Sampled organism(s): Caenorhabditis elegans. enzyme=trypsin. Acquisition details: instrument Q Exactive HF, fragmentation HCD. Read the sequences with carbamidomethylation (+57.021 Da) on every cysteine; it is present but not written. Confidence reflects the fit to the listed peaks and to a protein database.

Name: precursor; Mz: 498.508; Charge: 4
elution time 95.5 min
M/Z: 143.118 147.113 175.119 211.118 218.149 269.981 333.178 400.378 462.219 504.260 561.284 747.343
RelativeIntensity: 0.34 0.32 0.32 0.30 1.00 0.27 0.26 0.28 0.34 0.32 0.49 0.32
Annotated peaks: y1 +K = 147.113 | y2 +A = 218.149 | y3 +D = 333.178 | y4 +E = 462.219 | b4 = 504.260 | b5 +G = 561.284 | b7 +EG = 747.343 | b2-NH3 = 211.118
Potential peptides:
1) ARFEGEGLLKADELEDAK (0.90)
PTMs: none
Chemical formula: C86H139N23O31
Monoisotopic mass: 1990.0007 Da
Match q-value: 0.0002
From protein: Myosin-4 (unc-54, P02566)
Protein positions: 1382-1399
Taxon: Caenorhabditis elegans
Neutral mass: 1990.003 Da